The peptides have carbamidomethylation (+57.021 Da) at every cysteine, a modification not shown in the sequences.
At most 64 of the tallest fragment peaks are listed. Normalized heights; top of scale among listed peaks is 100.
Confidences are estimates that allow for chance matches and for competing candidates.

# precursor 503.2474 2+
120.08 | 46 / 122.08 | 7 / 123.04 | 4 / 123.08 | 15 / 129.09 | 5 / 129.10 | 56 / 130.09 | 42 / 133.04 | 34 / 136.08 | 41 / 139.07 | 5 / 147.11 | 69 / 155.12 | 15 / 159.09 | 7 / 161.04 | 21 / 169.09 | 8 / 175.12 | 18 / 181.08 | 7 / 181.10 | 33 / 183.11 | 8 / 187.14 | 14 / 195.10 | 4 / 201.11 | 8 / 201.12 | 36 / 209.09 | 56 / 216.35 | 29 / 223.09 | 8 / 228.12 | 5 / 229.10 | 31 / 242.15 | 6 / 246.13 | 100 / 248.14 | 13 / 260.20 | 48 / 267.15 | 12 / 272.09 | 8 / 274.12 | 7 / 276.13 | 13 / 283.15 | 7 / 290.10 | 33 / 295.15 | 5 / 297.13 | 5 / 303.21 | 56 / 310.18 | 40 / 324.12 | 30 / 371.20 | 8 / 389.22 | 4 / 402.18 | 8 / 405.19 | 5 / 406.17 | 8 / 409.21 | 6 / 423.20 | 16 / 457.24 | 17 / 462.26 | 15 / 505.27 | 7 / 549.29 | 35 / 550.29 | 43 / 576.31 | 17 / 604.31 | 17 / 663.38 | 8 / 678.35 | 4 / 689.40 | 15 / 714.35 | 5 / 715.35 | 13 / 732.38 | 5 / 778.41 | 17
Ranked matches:
  CLQFFYK	98%
Modifications: only the fixed ones
Molecular formula: C49H68N10O11S
Precursor error: +1.3 ppm
Intensity explained: 40%
Backbone bonds with an ion: 5 of 6
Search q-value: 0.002
Organism: Mus musculus
Measured neutral mass: 1004.480 Da
Ions assigned:
120.08 | 46 (Imm-F) / 122.08 | 7 (unknown) / 123.04 | 4 (unknown) / 123.08 | 15 (unknown) / 129.09 | 5 (unknown) / 129.10 | 56 (y1-H2O) / 130.09 | 42 (y1-NH3) / 133.04 | 34 (a1) / 136.08 | 41 (Imm-Y) / 139.07 | 5 (unknown) / 147.11 | 69 (y1) / 155.12 | 15 (unknown) / 159.09 | 7 (unknown) / 161.04 | 21 (unknown) / 169.09 | 8 (unknown) / 175.12 | 18 (unknown) / 181.08 | 7 (unknown) / 181.10 | 33 (unknown) / 183.11 | 8 (unknown) / 187.14 | 14 (unknown) / 195.10 | 4 (unknown) / 201.11 | 8 (unknown) / 201.12 | 36 (unknown) / 209.09 | 56 (unknown) / 216.35 | 29 (unknown) / 223.09 | 8 (unknown) / 228.12 | 5 (unknown) / 229.10 | 31 (unknown) / 242.15 | 6 (unknown) / 246.13 | 100 (a2) / 248.14 | 13 (unknown) / 260.20 | 48 (unknown) / 267.15 | 12 (unknown) / 272.09 | 8 (unknown) / 274.12 | 7 (b2) / 276.13 | 13 (unknown) / 283.15 | 7 (unknown) / 290.10 | 33 (unknown) / 295.15 | 5 (unknown) / 297.13 | 5 (unknown) / 303.21 | 56 (unknown) / 310.18 | 40 (y2) / 324.12 | 30 (unknown) / 371.20 | 8 (unknown) / 389.22 | 4 (LQF internal) / 402.18 | 8 (b3) / 405.19 | 5 (unknown) / 406.17 | 8 (unknown) / 409.21 | 6 (unknown) / 423.20 | 16 (QFF internal) / 457.24 | 17 (y3) / 462.26 | 15 (unknown) / 505.27 | 7 (unknown) / 549.29 | 35 (unknown) / 550.29 | 43 (unknown) / 576.31 | 17 (unknown) / 604.31 | 17 (y4) / 663.38 | 8 (unknown) / 678.35 | 4 (unknown) / 689.40 | 15 (unknown) / 714.35 | 5 (unknown) / 715.35 | 13 (y5-NH3) / 732.38 | 5 (unknown) / 778.41 | 17 (unknown)

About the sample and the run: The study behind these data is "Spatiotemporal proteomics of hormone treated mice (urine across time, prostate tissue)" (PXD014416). Sample organism: Mus musculus. Recorded for this sample: material: urine; treatment: untreated (before hormone pellet); time: 0 weeks. Digestion: trypsin. Mass spectrometer: Q Exactive. Fragmentation method: HCD.